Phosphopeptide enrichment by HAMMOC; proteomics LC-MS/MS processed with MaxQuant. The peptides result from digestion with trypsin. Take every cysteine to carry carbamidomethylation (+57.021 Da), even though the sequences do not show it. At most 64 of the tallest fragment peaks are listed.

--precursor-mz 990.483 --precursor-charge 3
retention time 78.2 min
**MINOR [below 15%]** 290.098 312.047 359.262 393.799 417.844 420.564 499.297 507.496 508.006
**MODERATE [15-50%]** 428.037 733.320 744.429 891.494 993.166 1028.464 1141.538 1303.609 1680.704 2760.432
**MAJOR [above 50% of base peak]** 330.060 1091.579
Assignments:
ion	m/z
y3	359.262
y7	744.429
y8	891.494
y10	1091.579
b8	1028.464
b9	1141.538
internal-SSD	290.098
Top hit: KDDTEYYLLSSDYVSVAEFAGQEVLK
Confidence: 60%
Close rivals: none found